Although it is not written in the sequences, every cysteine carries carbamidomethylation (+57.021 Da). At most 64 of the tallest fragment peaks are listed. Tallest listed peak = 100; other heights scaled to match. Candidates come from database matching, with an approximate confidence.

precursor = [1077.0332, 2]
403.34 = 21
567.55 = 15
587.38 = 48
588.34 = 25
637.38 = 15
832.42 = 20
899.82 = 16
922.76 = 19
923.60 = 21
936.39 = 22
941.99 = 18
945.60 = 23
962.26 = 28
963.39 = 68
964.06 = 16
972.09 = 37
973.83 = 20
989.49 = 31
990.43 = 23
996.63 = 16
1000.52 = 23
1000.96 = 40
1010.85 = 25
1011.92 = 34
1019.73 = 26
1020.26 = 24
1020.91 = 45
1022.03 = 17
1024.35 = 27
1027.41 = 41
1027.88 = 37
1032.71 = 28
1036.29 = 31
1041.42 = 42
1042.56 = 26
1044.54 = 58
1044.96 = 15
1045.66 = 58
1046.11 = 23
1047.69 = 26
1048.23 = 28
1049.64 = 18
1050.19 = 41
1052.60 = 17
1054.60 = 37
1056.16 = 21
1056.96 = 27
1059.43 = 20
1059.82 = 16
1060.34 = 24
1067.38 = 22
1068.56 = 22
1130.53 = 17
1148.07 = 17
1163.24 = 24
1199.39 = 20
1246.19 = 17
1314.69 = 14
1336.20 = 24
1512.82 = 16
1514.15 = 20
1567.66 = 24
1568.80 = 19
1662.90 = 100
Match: TKNFPEAENVSAYDGLELR
Estimated probability: 90%
Elemental formula: C94H145N25O33 | Error: +3.8 ppm | Explained intensity: 11% | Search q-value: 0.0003 | Precursor neutral mass: 2152.052 Da | Order taken from the database: T1-F4, P5-V10, A12-D14, G15-R19
Labelled peaks:
| m/z | ion |
|---|---|
| 587.38 | y5 |
| 936.39 | y8 |
| 1662.90 | y15 |
| 1130.53 | b10 |

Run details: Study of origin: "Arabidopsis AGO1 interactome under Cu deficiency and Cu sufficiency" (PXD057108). organism=Arabidopsis thaliana. Conditions of this sample: strain: Col-0; material: seedlings; time: 12 days growth; extract: Strep-Tactin affinity purification of TST-AGO1 complexes. Protease: trypsin. Data were collected with CID fragmentation on Orbitrap Fusion. Fragment tolerance: 0.5 m/z.